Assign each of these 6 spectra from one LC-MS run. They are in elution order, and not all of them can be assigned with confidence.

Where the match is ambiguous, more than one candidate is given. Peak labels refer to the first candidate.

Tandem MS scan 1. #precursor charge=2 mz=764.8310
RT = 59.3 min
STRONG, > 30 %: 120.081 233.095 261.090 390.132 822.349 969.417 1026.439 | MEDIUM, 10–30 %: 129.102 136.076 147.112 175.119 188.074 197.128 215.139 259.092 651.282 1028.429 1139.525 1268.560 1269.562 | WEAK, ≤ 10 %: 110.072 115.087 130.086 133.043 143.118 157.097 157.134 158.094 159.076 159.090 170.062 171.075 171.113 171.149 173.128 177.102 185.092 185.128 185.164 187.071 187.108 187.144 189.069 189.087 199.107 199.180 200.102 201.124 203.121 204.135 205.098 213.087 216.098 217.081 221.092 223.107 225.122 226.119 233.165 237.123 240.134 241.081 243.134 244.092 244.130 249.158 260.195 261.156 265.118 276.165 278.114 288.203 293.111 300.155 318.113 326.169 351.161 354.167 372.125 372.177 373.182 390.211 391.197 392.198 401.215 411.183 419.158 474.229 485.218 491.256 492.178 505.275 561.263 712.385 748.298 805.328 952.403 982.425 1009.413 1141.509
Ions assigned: none made
Shortlist: unassigned
Observed mass: 1527.647 Da

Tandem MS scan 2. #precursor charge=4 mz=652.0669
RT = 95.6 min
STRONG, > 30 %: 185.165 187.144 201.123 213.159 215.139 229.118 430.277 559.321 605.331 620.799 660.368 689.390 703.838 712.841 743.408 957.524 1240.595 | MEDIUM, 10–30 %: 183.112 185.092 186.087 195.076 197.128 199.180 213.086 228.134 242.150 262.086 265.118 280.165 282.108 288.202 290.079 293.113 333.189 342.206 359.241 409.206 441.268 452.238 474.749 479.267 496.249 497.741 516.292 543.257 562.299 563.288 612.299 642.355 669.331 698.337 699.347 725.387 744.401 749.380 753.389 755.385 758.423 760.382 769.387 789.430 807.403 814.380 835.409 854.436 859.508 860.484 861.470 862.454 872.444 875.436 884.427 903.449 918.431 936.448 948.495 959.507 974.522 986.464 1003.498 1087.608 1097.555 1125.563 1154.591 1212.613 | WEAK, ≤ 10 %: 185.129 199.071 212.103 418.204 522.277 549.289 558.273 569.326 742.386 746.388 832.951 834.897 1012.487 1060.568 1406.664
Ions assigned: 620.799 [b10++], 660.368 [y6+], 430.277 [y4+], 703.838 [b12-H2O++], 1240.595 [b10+], 559.321 [y5+], 712.841 [b12++], 743.408 [y7-CH4SO+], 293.113 [b2+], 265.118 [a2+], 359.241 [y3+], 760.382 [b13-H2O++], 872.444 [y8-CH4SO+], 769.387 [b13++], 814.380 [b6+], 807.403 [y7+], 699.347 [b5+], 288.202 [y2+], 563.288 [b9++], 936.448 [y8+], 497.741 [b8-H2O++], 1125.563 [b9+], 669.331 [b11++], 280.165 [y5++], 918.431 [y8-H2O+], 642.355 [y6-H2O+], 543.257 [b4+], 834.897 [b14++], 1406.664 [b12-H2O+], 522.277 [int(IHRD)], 1012.487 [b8+]
Shortlist:
* YEIHRDPTLDPSLMEM(+15.99)TEAALR picked at isotope +1 | secure
Modified residues: oxidation on M16
Observed mass: 2604.238 Da (M+1 peak)
Stretches of unproven order: Y1-E2, I3-H4, P7-T8, L21-R22

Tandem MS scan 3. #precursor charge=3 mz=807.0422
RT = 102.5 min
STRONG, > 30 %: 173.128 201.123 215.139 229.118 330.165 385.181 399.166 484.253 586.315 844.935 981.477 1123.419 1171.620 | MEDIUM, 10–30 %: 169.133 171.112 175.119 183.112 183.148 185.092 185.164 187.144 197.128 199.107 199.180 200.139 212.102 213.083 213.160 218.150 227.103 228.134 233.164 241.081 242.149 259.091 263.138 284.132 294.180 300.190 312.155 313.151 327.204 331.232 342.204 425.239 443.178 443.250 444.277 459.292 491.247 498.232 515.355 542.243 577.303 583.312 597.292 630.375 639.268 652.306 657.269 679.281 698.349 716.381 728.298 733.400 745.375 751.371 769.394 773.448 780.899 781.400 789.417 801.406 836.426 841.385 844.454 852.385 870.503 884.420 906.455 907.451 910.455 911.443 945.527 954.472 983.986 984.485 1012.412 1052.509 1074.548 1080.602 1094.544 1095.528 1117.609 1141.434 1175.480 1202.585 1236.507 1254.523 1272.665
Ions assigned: 484.253 [y5+], 981.477 [y9+], 1123.419 [b11-H2O+], 385.181 [y4+], 1141.434 [b11+], 1236.507 [b12-H2O+], 1254.523 [b12+], 769.394 [y7+], 284.132 [y3+], 884.420 [y8+], 1052.509 [y10+], 583.312 [y6+], 679.281 [b6+], 491.247 [y9++]
Shortlist:
* SGSFYHTC(+57.02)GGSLIAPDWVVTAGH | secure
Modified residues: carbamidomethylation on C8
Precursor mass error: -0.6 ppm
Observed mass: 2418.105 Da
Specificity: one end was not made by the enzyme
Stretches of unproven order: S1-H6, T7-S11, A21-H23

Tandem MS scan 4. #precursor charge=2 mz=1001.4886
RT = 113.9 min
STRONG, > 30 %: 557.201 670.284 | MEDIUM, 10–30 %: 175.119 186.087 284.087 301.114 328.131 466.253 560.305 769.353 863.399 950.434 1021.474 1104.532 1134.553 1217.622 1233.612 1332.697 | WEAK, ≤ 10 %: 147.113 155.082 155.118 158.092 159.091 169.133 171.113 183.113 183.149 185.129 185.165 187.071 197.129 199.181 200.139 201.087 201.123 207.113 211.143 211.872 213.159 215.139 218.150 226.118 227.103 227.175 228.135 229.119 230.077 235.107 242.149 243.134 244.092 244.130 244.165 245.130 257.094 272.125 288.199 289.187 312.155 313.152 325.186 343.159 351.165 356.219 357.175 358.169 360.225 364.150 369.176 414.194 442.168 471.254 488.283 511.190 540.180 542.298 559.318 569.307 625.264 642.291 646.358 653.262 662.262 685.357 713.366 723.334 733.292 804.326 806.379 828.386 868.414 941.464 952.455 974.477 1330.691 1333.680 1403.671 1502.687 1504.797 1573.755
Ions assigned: 557.201 [b5+], 670.284 [b6+], 1021.474 [y11+], 769.353 [b7+], 950.434 [y10+], 301.114 [int(AND)], 863.399 [y9+], 1134.553 [y12+], 328.131 [b3+], 1233.612 [y13+], 186.087 [int(AN)], 1332.697 [y14+], 642.291 [a6+], 230.077 [int(ND)], 540.180 [b5-NH3+], 360.225 [y4+], 442.168 [b4+], 147.113 [y1+], 868.414 [b8+], 201.123 [y2-NH3+], 488.283 [y5+], 218.150 [y2+], 213.159 [int(IV)], 806.379 [y8+], 559.318 [y6+], 343.159 [int(NDI)], 646.358 [y7+], 289.187 [y3+], 471.254 [y5-NH3+], 257.094 [b2+], 229.119 [int(DI)], 414.194 [int(IAND)], 185.165 [int(IV-CO)], 158.092 [int(AN-CO)], 542.298 [y6-NH3+], 185.129 [int(IA)], 200.139 [y2-H2O+], 358.169 [int(SAQA)], 653.262 [b6-NH3+]
Shortlist:
* C(+39.99)IANDIVVIASGC(+57.02)SAQAAAK | favoured
Observed mass: 2000.963 Da

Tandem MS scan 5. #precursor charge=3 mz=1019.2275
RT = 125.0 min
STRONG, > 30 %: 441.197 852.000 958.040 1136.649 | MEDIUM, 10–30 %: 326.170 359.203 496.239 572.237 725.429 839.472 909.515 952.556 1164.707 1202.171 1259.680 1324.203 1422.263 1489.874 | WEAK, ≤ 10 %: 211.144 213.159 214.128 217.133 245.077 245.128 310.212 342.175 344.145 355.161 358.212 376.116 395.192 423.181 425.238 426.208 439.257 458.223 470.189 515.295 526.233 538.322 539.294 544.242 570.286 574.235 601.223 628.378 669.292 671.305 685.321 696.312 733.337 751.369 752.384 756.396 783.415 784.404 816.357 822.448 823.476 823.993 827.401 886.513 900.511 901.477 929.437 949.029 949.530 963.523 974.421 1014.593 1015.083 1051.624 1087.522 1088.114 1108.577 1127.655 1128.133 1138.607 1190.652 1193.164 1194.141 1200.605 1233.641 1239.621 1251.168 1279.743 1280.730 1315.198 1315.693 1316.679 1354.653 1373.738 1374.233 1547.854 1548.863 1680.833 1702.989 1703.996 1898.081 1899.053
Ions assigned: 852.000 [y16++], 1136.649 [y21++], 441.197 [int(PVED)], 958.040 [y18++], 1164.707 [y11+], 326.170 [int(PVE)], 1202.171 [y22++], 725.429 [y7+], 1489.874 [y14+], 1324.203 [y24++], 572.237 [int(PVEDM)], 359.203 [y3+], 839.472 [y8+], 952.556 [y9+], 1422.263 [y26++], 1259.680 [y23++], 909.515 [y17++], 949.530 [y18-NH3++], 1374.233 [y25++ M+1], 213.159 [b2+], 1051.624 [y10+], 342.175 [y3-NH3+], 1128.133 [y21-NH3++], 1088.114 [y20++], 1315.693 [y24-NH3++], 515.295 [y5+], 245.128 [y2-NH3+], 310.212 [b3+], 1373.738 [y25++], 1279.743 [y12+], 358.212 [int(PFL)], 949.029 [y18-H2O++], 900.511 [y17-H2O++], 344.145 [int(VED)], 1315.198 [y24-H2O++], 1014.593 [y19++], 1703.996 [y16+ M+1], 245.077 [int(ED)], 211.144 [int(LP)], 439.257 [int(LPVE)], 1702.989 [y16+], 376.116 [int(EDM)], 426.208 [int(PN(+0.98)GR)], 1193.164 [y22-H2O++], 538.322 [b5+], 628.378 [y6+], 822.448 [y8-NH3+], 1251.168 [y23-NH3++], 669.292 [int(PVEDMP)], 214.128 [int(GR)]
Shortlist:
* VLPVEDMPFLPN(+0.98)GRPLDIVLNPLGVPSR | secure
Modified residues: deamidation on N12
Precursor mass error: +1.0 ppm
Observed mass: 3054.661 Da
Stretches of unproven order: V1-L2, G13-R14, P15-L16, G24-V25, P26-R28

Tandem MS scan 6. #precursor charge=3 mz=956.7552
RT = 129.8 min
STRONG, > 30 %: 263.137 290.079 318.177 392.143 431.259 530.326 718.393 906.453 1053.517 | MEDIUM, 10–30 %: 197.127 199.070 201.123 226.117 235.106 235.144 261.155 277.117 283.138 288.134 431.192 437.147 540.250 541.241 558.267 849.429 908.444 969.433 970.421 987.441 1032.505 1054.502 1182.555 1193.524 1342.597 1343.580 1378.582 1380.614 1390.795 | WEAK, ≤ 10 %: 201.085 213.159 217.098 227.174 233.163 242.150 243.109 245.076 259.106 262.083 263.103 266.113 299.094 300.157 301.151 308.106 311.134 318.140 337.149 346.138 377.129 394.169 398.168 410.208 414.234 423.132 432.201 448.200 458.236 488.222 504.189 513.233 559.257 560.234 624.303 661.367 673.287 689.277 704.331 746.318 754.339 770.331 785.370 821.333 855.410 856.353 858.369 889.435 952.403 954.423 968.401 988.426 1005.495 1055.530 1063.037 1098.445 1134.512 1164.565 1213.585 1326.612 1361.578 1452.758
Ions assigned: 906.453 [y9+], 318.177 [y3+], 1053.517 [y10+], 392.143 [int(FED)], 1378.582 [b13+], 261.155 [y2+], 1182.555 [y11+], 226.117 [int(GPA)], 849.429 [y8+], 987.441 [b10+], 283.138 [int(QGP)], 558.267 [b6+], 431.192 [int(PAFD)], 970.421 [b10-NH3+], 288.134 [int(GMV)], 1342.597 [y12+], 437.147 [int(FC(+57.02)E)], 541.241 [b6-NH3+], 969.433 [b10-H2O+], 540.250 [b6-H2O+], 1164.565 [y11-H2O+], 1134.512 [b11+], 394.169 [b5-NH3+], 301.151 [y3-NH3+], 423.132 [int(DFC(+57.02))], 673.287 [b7+], 988.426 [y17-H2O++], 856.353 [b9-H2O+], 1361.578 [b13-NH3+], 858.369 [y15-H2O++], 243.109 [b3+], 889.435 [y9-NH3+]
Shortlist:
* GQGPAFDNSLFEDFC(+57.02)EFGLGMVMGNK picked at isotope +1 | secure
Modified residues: carbamidomethylation on C15
Observed mass: 2867.244 Da (M+1 peak)
Stretches of unproven order: G1-G3, P4-F6, N8-L10, E12-D13, L19-M23, N25-K26

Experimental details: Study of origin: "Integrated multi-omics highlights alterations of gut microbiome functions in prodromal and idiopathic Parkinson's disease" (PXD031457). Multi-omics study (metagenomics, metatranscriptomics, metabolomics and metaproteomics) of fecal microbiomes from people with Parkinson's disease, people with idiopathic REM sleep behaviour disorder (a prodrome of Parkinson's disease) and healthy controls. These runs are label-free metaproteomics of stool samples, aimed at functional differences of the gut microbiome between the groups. Sample details: organism: human gut metagenome; material: feces. Enzymatic digestion was performed using trypsin. Spectrometer: Q Exactive HF.